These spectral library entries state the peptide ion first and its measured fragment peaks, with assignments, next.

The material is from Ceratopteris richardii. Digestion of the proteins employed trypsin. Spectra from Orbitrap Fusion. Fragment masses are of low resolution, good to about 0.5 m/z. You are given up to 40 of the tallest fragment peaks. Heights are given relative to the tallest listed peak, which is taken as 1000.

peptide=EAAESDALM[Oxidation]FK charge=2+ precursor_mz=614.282
- Masse 294.18, Int. 111 y2
- Masse 441.26, Int. 131 y3
- Masse 470.11, Int. 109
- Masse 514.36, Int. 130 y9++
- Masse 527.61, Int. 111
- Masse 528.48, Int. 285
- Masse 529.29, Int. 197
- Masse 554.34, Int. 129 y4
- Masse 569.52, Int. 119
- Masse 575.63, Int. 101
- Masse 581.01, Int. 189
- Masse 581.96, Int. 109
- Masse 587.32, Int. 139
- Masse 592.48, Int. 191
- Masse 593.47, Int. 139
- Masse 594.54, Int. 95
- Masse 596.51, Int. 582
- Masse 597.40, Int. 118
- Masse 599.77, Int. 96
- Masse 601.91, Int. 301
- Masse 602.76, Int. 97
- Masse 604.02, Int. 101
- Masse 605.06, Int. 1000 precursor-H2O++
- Masse 605.85, Int. 720
- Masse 643.40, Int. 117
- Masse 651.26, Int. 102
- Masse 729.41, Int. 119
- Masse 740.62, Int. 124 y6
- Masse 755.48, Int. 96
- Masse 759.58, Int. 148
- Masse 826.43, Int. 105
- Masse 827.37, Int. 336 y7
- Masse 828.34, Int. 327
- Masse 829.39, Int. 261
- Masse 830.42, Int. 239
- Masse 846.45, Int. 150
- Masse 942.48, Int. 210
- Masse 943.43, Int. 158
- Masse 944.28, Int. 114
- Masse 1027.56, Int. 116 y9
Confidence in the match: very high